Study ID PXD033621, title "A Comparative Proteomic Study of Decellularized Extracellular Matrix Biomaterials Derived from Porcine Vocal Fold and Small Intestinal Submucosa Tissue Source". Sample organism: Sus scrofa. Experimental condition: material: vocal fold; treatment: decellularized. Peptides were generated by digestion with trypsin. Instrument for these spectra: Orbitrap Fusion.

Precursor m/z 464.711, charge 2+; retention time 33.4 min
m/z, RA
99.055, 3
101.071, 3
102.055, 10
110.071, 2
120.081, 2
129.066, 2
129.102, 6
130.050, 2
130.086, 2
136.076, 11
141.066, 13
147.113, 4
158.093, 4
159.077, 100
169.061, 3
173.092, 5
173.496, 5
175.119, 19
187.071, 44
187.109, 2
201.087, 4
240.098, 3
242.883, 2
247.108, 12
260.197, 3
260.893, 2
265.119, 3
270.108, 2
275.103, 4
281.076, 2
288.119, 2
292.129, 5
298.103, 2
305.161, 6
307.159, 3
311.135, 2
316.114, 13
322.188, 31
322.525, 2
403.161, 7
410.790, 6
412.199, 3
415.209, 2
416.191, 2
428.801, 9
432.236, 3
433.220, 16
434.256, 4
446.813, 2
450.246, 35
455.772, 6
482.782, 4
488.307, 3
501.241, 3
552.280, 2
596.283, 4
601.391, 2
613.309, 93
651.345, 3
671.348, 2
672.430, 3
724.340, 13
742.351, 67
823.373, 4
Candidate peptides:
#1 DAEYQFR (confidence 99%)
Modified residues: none
Chemical formula: C41H57N11O14
Calculated mass: 927.4086 Da
Share of listed intensity explained: 77%
Backbone bonds with an ion: 5 of 6
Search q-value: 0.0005
Observed mass: 927.407 Da
Interpreted peaks: 175.119 -> y1; 322.188 -> y2; 450.246 -> y3; 613.309 -> y4; 307.159 -> y4++; 742.351 -> y5; 187.071 -> b2; 316.114 -> b3; 158.093 -> y1-NH3; 305.161 -> y2-NH3; 432.236 -> y3-H2O; 433.220 -> y3-NH3; 596.283 -> y4-NH3; 724.340 -> y5-H2O; 169.061 -> b2-H2O; 298.103 -> b3-H2O; 159.077 -> a2; 288.119 -> a3; 173.092 -> int. AE-CO; 201.087 -> int. AE; 292.129 -> int. YQ; 101.071 -> Q immonium; 102.055 -> E immonium; 120.081 -> F immonium; 136.076 -> Y immonium